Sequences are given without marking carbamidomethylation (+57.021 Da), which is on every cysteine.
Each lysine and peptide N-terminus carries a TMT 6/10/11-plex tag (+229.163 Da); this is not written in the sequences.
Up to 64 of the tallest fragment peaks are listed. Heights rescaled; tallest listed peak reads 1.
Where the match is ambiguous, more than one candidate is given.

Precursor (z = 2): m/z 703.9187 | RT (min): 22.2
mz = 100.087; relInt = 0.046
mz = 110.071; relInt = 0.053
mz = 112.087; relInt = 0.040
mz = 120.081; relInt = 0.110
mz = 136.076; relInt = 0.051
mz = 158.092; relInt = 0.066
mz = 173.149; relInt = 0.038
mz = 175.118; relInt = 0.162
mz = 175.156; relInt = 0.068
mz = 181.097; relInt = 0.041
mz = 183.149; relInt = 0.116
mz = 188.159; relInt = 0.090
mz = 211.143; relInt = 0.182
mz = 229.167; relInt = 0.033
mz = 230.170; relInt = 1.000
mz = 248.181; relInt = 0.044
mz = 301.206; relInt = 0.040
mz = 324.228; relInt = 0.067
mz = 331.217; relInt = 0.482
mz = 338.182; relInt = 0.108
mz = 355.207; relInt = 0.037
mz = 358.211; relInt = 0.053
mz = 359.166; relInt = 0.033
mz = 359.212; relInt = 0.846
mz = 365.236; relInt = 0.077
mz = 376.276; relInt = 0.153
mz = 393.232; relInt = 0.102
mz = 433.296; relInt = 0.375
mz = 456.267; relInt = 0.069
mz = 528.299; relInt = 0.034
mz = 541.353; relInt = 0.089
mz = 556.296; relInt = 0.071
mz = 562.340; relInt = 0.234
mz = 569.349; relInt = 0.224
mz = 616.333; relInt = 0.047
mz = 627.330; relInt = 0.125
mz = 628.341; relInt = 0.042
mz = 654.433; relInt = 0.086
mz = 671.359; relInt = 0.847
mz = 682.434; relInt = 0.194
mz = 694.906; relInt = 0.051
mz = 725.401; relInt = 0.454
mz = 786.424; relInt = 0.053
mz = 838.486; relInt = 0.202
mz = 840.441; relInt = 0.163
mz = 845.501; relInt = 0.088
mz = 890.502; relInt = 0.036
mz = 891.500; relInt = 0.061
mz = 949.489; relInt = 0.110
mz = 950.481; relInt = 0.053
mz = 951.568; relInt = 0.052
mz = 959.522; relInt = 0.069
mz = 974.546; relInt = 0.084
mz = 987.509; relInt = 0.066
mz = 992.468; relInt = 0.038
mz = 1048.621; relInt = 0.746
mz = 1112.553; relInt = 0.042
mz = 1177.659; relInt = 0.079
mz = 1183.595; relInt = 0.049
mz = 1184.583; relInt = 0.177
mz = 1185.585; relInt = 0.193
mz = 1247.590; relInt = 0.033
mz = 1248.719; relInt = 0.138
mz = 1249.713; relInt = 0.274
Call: EPLIYEGK
Reliability: 99%
Modifications: only the fixed ones
Elemental formula: C60[13C]8H109N11[15N]2O18
Calculated mass: 1405.8223 Da
Error: +0.4 ppm
Share of listed intensity explained: 59%
Cleavages seen: 7 of 7
Annotated peaks:
immonium Y 136.076
int. PL-CO 183.149
int. PL 211.143
whole tag 230.170
int. PLI 324.228
a1 331.217
b1 359.212
y1 376.276
y2 433.296
b2 456.267
a3 541.353
y3 562.340
b3 569.349
int. PLIYE 616.333
b4 682.434
precursor-H2O 2+ 694.906
y4 725.401
y5 838.486
b5 845.501
y6 951.568
b6 974.546
y7 1048.621

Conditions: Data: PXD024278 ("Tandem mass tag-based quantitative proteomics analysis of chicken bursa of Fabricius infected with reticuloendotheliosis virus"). The sample is from Gallus gallus. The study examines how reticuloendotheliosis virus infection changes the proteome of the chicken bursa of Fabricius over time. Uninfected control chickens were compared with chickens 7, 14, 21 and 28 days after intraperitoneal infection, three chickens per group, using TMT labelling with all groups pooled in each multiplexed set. The sample: strain: specific-pathogen-free chicken; material: bursa of Fabricius; fraction: 8. The sample was digested using trypsin. Fragmentation was carried out by HCD, with Q Exactive Plus as the instrument.